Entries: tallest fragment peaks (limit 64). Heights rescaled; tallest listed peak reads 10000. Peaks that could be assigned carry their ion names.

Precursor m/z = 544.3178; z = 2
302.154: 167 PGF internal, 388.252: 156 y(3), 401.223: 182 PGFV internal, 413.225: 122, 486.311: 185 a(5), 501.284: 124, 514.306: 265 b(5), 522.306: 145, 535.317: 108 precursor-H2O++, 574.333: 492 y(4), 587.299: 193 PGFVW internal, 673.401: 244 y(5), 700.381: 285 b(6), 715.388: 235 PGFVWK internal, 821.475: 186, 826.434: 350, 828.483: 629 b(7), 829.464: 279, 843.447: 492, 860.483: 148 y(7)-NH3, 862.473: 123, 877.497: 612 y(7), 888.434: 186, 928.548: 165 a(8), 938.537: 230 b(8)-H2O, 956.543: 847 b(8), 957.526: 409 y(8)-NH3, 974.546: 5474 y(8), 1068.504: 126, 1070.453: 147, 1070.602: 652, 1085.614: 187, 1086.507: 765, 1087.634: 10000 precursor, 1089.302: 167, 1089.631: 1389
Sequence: LPGFVWKQL
Confidence in the match: confident, 99%
Other candidates: none found
PTMs: none
Formula: C55H82N12O11
Theoretical neutral mass: 1086.6226 Da
Precursor error: -1.4 ppm
Intensity explained: 79%
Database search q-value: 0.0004
Source protein: E3 ubiquitin-protein ligase HECTD3 (HECTD3, Q5T447)
Residues: 619-627
Protein's organism: Homo sapiens
Neutral mass: 1086.621 Da
Residues the ladder does not order: G3-F4

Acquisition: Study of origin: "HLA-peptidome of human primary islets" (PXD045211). Organism of origin: Homo sapiens. The study asks how interferon-alpha changes the HLA class I peptide repertoire presented by pancreatic beta cells, relevant to type 1 diabetes. This dataset holds the validation arm: HLA-I-bound peptides eluted from untreated primary human islet preparations from two non-diabetic donors, each injected twice. The analysis was done without digesting the sample with a protease. Data were collected on timsTOF SCP.